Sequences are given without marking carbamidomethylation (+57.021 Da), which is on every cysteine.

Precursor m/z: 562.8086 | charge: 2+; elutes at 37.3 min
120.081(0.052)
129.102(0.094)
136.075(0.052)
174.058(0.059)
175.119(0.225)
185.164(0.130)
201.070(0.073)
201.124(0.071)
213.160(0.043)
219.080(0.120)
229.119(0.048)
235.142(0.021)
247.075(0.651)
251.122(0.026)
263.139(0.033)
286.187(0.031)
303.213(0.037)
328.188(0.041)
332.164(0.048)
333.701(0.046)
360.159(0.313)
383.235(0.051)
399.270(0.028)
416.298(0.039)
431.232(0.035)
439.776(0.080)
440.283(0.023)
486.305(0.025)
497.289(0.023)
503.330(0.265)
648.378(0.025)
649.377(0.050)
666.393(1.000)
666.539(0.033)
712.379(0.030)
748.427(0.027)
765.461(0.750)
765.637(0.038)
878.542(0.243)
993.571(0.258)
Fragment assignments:
- y1+ +R, 175.119
- y2+ +K, 303.213
- y3+ +L, 416.298
- y4+ +S, 503.330
- y5+ +Y, 666.393
- y5++, 333.701
- y6+ +V, 765.461
- y6++, 383.235
- y7+ +I, 878.542
- y7++, 439.776
- y8+ +D, 993.571
- y8++, 497.289
- b2+ +MD, 247.075
- b3+ +I, 360.159
- y2-NH3+, 286.187
- y3-NH3+, 399.270
- y4-NH3+, 486.305
- y5-H2O+, 648.378
- a2+, 219.080
- a3+, 332.164
- internal-IV-CO, 185.164
- internal-SL, 201.124
- internal-IV, 213.160
- internal-DI, 229.119
- internal-VY-CO, 235.142
- internal-VY, 263.139
- internal-DIV, 328.188
- imm Y, 136.075
Top candidate: MDIVYSLKR (confidence 99%)
PTMs: none
Chemical formula: C50H85N13O14S
Monoisotopic mass: 1123.6060 Da
Precursor error: -2.9 ppm
Share of listed intensity explained: 90%

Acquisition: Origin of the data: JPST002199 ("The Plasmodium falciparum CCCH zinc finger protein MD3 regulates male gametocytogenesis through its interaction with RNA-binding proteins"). Sample conditions: organism: Plasmodium falciparum. The digestion used trypsin. The peptide ions were fragmented by HCD.